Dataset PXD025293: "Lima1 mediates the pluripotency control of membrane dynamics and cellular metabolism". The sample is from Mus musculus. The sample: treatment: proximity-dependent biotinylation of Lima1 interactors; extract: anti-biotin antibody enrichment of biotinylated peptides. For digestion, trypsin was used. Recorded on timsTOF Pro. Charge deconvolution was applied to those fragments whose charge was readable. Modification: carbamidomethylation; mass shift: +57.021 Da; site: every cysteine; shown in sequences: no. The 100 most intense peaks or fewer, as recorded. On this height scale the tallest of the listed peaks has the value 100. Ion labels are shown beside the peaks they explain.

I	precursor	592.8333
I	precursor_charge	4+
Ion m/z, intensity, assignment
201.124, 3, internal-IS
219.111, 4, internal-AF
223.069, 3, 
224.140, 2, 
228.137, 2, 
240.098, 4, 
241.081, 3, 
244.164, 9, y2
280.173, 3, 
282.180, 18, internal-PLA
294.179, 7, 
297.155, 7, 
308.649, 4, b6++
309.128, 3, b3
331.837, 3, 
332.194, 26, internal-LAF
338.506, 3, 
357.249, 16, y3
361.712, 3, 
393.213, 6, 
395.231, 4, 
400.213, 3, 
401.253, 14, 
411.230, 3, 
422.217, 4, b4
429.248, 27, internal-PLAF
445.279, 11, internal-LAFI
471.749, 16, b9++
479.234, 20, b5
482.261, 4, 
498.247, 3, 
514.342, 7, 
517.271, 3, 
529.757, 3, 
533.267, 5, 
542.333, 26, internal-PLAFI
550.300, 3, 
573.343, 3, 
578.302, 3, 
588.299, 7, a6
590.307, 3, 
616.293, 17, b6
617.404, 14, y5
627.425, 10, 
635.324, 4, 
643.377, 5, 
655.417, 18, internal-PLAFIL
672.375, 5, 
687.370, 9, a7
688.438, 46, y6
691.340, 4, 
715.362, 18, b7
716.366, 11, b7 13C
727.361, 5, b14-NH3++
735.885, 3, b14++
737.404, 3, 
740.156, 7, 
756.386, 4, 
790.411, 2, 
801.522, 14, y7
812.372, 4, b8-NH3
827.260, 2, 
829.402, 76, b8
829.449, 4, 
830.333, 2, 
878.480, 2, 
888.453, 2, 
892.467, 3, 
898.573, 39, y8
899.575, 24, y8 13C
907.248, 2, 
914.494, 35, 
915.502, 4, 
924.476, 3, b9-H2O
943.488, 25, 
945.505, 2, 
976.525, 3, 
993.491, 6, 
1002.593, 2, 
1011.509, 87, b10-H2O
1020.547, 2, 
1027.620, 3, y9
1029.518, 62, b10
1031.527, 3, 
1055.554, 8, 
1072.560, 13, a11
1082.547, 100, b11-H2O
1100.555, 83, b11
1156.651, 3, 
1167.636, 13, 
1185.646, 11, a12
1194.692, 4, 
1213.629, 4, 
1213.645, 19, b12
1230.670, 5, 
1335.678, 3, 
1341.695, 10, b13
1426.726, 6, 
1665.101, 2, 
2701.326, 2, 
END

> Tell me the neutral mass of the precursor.
Applying (m/z − 1.00728) × 4 yields 2367.304 Da.

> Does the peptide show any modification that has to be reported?
Negative.

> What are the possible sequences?
#1 HGNLGHVNISAIQEPLAFILPK [99%]

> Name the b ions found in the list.
b3, b4, b5, b6, b7, b8, b9, b10, b11, b12, b13 and b14.